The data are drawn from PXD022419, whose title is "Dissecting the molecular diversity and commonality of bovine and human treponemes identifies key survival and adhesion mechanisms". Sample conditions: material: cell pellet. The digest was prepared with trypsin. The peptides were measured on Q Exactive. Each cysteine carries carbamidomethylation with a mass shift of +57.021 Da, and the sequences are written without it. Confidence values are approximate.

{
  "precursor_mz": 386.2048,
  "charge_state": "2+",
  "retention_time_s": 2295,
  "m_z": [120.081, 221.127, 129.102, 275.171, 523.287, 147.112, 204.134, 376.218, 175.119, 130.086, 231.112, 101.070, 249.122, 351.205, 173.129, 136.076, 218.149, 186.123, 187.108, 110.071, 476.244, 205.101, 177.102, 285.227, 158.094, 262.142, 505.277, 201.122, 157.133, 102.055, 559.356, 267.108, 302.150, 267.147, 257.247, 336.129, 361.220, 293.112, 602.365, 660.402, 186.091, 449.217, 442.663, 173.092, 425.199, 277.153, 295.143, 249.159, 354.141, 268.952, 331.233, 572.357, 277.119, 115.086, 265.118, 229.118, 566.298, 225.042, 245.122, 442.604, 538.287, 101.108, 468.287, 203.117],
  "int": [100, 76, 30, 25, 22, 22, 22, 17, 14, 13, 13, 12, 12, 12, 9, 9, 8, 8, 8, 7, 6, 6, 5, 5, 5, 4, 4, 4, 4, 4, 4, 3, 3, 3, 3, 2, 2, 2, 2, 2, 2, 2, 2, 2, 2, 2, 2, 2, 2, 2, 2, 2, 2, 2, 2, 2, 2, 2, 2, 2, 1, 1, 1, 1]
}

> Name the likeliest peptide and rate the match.
  TFFTAGK (0.99)

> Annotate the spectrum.
imm. K at 101.11 | imm. F at 120.08 | y_1-H2O at 129.10 | y_1-NH3 at 130.09 | y_1 at 147.11 | int TA at 173.09 | y_2-H2O at 186.12 | y_2-NH3 at 187.11 | y_2 at 204.13 | a_2 at 221.13 | b_2-H2O at 231.11 | b_2 at 249.12 | int FF-CO at 267.15 | y_3 at 275.17 | int FF at 295.14 | y_4 at 376.22 | y_5-H2O at 505.28 | y_5 at 523.29

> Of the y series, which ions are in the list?
y1, y2, y3, y4 and y5.